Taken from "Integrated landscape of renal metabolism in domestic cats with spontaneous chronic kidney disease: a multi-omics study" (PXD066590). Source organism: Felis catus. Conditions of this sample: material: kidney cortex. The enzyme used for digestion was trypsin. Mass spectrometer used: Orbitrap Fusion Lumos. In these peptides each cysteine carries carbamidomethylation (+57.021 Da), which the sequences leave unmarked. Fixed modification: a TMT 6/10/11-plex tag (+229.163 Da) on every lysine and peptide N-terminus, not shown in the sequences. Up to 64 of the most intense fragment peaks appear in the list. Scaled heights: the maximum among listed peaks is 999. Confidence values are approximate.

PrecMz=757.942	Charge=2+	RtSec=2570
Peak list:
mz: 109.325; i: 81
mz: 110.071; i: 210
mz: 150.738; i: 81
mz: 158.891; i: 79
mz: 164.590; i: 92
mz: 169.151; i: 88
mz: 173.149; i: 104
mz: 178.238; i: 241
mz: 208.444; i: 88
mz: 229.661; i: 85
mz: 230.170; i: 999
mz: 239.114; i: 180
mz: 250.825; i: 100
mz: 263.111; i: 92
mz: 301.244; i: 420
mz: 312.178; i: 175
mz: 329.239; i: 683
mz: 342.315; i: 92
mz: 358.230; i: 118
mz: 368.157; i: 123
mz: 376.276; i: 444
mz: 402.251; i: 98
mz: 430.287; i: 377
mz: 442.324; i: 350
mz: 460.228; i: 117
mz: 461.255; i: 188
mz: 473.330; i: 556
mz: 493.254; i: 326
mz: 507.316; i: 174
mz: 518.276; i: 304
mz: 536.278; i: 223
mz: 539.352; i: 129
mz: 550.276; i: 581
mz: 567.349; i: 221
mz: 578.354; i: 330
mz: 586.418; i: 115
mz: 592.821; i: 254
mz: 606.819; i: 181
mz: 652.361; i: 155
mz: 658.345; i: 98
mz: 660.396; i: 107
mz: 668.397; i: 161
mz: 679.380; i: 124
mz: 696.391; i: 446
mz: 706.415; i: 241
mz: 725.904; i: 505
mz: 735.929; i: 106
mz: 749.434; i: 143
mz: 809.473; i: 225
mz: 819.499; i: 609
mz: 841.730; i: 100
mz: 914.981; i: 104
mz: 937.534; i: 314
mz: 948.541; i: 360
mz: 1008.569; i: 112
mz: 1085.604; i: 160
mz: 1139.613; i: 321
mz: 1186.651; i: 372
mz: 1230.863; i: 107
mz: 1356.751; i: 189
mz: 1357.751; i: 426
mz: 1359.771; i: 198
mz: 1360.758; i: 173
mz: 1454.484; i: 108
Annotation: 376.276 y1 +K, 507.316 y2 +M, 578.354 y3 +A, 706.415 y4 +Q, 819.499 y5 +L, 948.541 y6 +E, 1085.604 y7 +H, 1186.651 y8 +T, 329.239 b1 +V, 430.287 b2 +T, 567.349 b3 +H, 696.391 b4 +E, 809.473 b5 +L, 937.534 b6 +Q, 1008.569 b7 +A, 1139.613 b8 +M, 301.244 a1, 539.352 a3, 668.397 a4, 749.434 parent-NH3++, 239.114 internal TH, 368.157 internal THE, 110.071 imm(H), 230.170 intact tag
Possible peptides: {"VTHELQAMK": 0.99}
Modified residues: only the fixed ones
Theoretical neutral mass: 1513.8692 Da
Cleavages seen: 8 of 8
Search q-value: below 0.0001
From protein: AAA+ ATPase domain-containing protein (PSMC3, A0ABI7ZBW6)
Position in protein: 62-70
Precursor neutral mass: 1513.869 Da
Order not shown by the fragments: none